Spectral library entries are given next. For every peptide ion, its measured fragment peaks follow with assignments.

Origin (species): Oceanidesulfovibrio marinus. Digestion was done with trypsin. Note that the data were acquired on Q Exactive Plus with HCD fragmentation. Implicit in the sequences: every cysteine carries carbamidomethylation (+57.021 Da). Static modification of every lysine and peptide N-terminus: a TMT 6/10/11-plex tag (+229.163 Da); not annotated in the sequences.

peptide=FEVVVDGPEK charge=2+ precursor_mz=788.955
101.071 3
102.055 3 imm. E
110.072 4
120.081 5 imm. F
136.076 4
169.097 4
171.149 3
173.149 4
175.119 25
175.156 6
176.159 9
188.159 4
197.327 5
197.338 3
226.082 4
230.170 83 tag ion
243.134 3
248.180 8
258.091 4
266.691 4
301.668 4
302.134 4
313.206 10
329.238 4
331.217 7
343.254 6
349.243 7 a1
374.197 3
376.275 72 y1
377.205 29
377.238 16 b1
387.133 5
398.257 11
403.204 26
438.720 3
444.302 5
478.286 3 a2
489.360 7
490.319 4
506.281 31 b2
530.350 4
532.247 4
540.333 5
557.385 5
560.397 43
568.328 5
577.354 5 a3
592.329 13 y9-17^2+
600.843 5
602.369 12 y3
604.334 6
605.349 29 b3
615.220 4
628.421 5
632.245 3
632.325 8
659.392 100 y4
667.399 9
676.424 4 a4
680.427 5
689.382 5
698.320 14
703.404 3
704.417 29 b4
708.023 3
724.419 78
729.302 7
730.926 4
731.393 12
734.380 4
746.388 5
755.276 4
760.461 8
766.464 3
766.964 5
767.454 3
770.493 3
771.322 5
772.305 22
774.420 18 y5
779.471 6
779.955 9
803.485 17 b5
833.437 3
873.488 14 y6
917.515 4
918.513 58 b6
948.534 4
972.554 14 y7
975.532 5 b7
1019.568 4
1071.612 6
1096.466 4
1200.673 15 y9
1201.661 6
1347.751 3
1401.772 3
1418.799 19
1419.795 22
1422.786 7
Posterior probability: 99%

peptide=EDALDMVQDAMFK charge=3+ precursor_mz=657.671
101.071 22 imm. Q
102.055 9 imm. E
104.053 47 imm. M
110.072 9
120.081 64 imm. F
136.076 17
155.081 5
156.076 5
157.133 7
165.102 4
166.086 6
173.092 4
175.119 9
183.113 39
185.128 7
203.121 5
212.103 12
213.087 13
226.082 6
227.066 9
228.134 11
229.118 62
230.170 35 tag ion
242.150 5
244.093 41
245.077 11
245.128 5
248.180 26
258.108 11
263.102 14
276.101 8
294.145 16
315.130 12 QDA internal
316.114 8
322.139 6
326.134 5
326.171 10
340.150 62
343.161 12 VQD internal
343.254 14
358.160 11
359.137 5
376.275 78 y1
387.197 9
392.145 4
409.207 9
425.224 5
427.219 6
433.297 14
447.312 7
451.182 5
452.717 5
468.208 10
473.328 5
474.240 6 b2
475.752 7 y6-18^2+
485.330 5
502.253 8
522.292 5
523.344 96 y2
529.317 16
530.773 9
545.276 12 b3
561.355 5
575.307 5
592.329 4
598.412 13
600.355 36
623.796 4
635.375 15
643.359 4
644.360 31
654.384 48 y3
662.405 20
665.350 5
702.406 14
713.439 24
715.396 53
725.422 25 y4
772.391 5
773.388 100 b5
775.487 14
800.486 6
805.480 5
806.482 5
828.483 35
840.448 26 y5
845.509 6
849.441 9
887.490 7
904.429 77 b6
928.536 5
951.484 6 y6-17
956.540 25
968.509 12 y6
975.520 4
976.523 4
1003.498 36 b7
1018.460 7
1085.584 8
Posterior probability: 99%

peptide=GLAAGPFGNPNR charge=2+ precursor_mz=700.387
101.071 2
112.087 3 imm. R-17
120.081 2 imm. F
158.092 3 y1-17
159.091 9
171.076 4
171.112 5
175.091 3
175.100 2
175.119 30 y1
175.156 4
176.160 5
188.159 3
202.118 2
212.103 3
230.077 2
230.170 35 tag ion
242.150 3
248.181 5
258.107 2
269.124 3
287.098 2
287.191 7 b1
313.150 15
331.217 6
343.686 3
349.243 13
352.161 3
357.177 5
369.187 11 y3-17
372.197 4
372.280 5 a2
376.276 7
377.238 5
386.214 4 y3
400.275 9 b2
414.198 3
425.166 4
429.711 3 y8^2+
442.193 23
445.260 4
446.264 4
456.338 4
458.221 7
463.305 5
471.313 10 b3
475.269 7
477.727 7
486.732 8
504.332 2
513.246 3
522.249 3
542.350 7 b4
555.276 3
599.372 7 b5
624.870 4
629.344 3
630.394 2
631.397 59
638.314 15
657.340 5
658.341 5
659.343 8
667.889 100
677.835 5
686.367 3
690.845 5
691.876 4 p-17^2+
692.377 5 p-17^2+ M+1
738.353 3
739.360 6
740.362 10
744.481 5
801.399 3 y7
806.413 3
843.492 3 b7
845.529 8
853.448 2
853.952 5
858.418 9 y8
907.463 3
908.465 3
929.462 6 y9
952.440 3
953.444 4
972.456 6
1000.494 6 y10
1014.558 10 b9
1043.497 13
1068.487 3
1170.589 2
1176.644 2
1177.650 7
1223.580 3
1224.581 5
1225.644 2 b11
1239.577 3
1240.571 11
1241.619 11
1242.646 13
Posterior probability: 99%